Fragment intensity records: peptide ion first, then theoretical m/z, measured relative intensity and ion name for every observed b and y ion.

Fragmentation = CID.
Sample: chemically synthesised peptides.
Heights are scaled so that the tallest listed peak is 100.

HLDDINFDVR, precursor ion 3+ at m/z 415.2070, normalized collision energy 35
175.119	18	y1
241.106	3	b4^2
268.645	25	y4^2
274.187	31	y2
297.648	74	b5^2
325.666	100	y5^2
354.669	43	b6^2
366.177	3	b3
382.208	9	y6^2
389.214	46	y3
428.203	26	b7^2
439.722	5	y7^2
481.204	71	b4
485.717	5	b8^2
535.251	3	b9^2
536.283	75	y4
553.777	12	y9^2
594.288	77	b5
650.326	46	y5
708.331	34	b6

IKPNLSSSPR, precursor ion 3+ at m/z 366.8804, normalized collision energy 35
175.119	6	y1
223.622	6	y4^2
242.186	11	b2
267.138	14	y5^2
272.172	11	y2
283.687	11	b5^2
323.680	3	y6^2
327.203	26	b6^2
359.204	20	y3
429.227	40	y8^2
446.236	100	y4
453.282	3	b4
493.275	23	y9^2
533.268	31	y5
566.366	11	b5
653.398	3	b6

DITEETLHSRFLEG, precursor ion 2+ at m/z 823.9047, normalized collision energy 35
318.166	2	y3
330.166	4	b3
459.209	6	b4
465.234	4	y4
530.283	10	y9^2
588.251	6	b5
591.791	56	b10^2
594.804	19	y10^2
621.336	27	y5
659.325	12	y11^2
665.325	54	b11^2
689.299	12	b6
708.367	96	y6
709.849	52	y12^2
721.867	65	b12^2
766.391	31	y13^2
786.389	100	b13^2
802.383	21	b7
845.426	83	y7
939.442	33	b8
958.510	31	y8
1026.474	17	b9
1059.558	60	y9
1182.575	15	b10
1188.601	29	y10
1317.643	6	y11
1329.643	8	b11
1418.691	6	y12
1442.727	4	b12

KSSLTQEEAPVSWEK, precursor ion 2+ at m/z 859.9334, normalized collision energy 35
276.155	6	y2
387.703	2	b7^2
416.250	5	b4
452.225	4	b8^2
462.235	18	y3
517.298	6	b5
549.267	44	y4
601.788	2	y10^2
629.320	4	b12^2
645.357	9	b6
648.335	4	y5
652.312	4	y11^2
722.359	3	b13^2
745.388	100	y6
752.370	2	y13^2
774.399	16	b7
786.881	11	b14^2
795.886	3	y14^2
816.425	64	y7
903.442	23	b8
945.468	42	y8
974.479	58	b9
1071.532	3	b10
1074.510	45	y9
1170.600	39	b11
1202.569	22	y10
1257.632	19	b12
1303.616	38	y11
1416.701	8	y12
1443.711	17	b13
1503.733	14	y13
1572.754	16	b14
1590.765	21	y14